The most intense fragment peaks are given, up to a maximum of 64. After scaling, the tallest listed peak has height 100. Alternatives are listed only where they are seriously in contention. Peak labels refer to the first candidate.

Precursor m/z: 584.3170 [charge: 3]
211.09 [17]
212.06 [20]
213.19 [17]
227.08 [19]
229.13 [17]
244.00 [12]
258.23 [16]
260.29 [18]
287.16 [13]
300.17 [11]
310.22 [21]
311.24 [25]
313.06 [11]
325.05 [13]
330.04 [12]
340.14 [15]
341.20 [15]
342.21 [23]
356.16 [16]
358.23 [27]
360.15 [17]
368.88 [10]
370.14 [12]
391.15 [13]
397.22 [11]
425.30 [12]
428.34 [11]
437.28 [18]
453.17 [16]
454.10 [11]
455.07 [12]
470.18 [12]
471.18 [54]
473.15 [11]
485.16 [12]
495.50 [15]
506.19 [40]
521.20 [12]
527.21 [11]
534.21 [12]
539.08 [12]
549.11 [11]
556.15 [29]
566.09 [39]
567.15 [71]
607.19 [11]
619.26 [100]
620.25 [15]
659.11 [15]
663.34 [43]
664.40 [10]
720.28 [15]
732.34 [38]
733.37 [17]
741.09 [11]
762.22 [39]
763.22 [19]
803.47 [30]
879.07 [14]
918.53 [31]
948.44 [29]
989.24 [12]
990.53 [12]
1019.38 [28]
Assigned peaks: 260.29: y2+ +IK, 391.15: y3+ +M, 506.19: y4+ +D, 619.26: y5+ +L, 732.34: y6+ +L, 803.47: y7+ +A, 918.53: y8+ +D, 495.50: y9++ +A, 534.21: b4+, 663.34: b5+ +E, 762.22: b6+ +V, 948.44: b8+ +AD, 1019.38: b9+ +A, 567.15: b10++ +L, 620.25: y5+ isotope, 664.40: b5+ isotope, 733.37: y6+ isotope, 763.22: b6+ isotope
Suggested sequence: KIYEEVADALLDMIK
Estimated probability: 99%
Lower-ranked matches: none
Bond coverage: 10 of 14 | Species: Bacillus subtilis

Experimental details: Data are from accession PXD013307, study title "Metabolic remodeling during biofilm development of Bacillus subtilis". Organism(s): Bacillus subtilis subsp. subtilis NCIB 3610 = ATCC 6051 = DSM 10. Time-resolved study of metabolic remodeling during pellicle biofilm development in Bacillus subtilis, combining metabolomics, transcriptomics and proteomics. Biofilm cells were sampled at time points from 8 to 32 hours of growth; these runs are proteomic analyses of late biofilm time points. Sample conditions: strain: NCIB 3610; material: pellicle biofilm cells; time: 32 h. Peptides were generated by digestion with trypsin. Fragmentation | HCD. Low-resolution MS/MS; allow 0.5 m/z on fragment masses.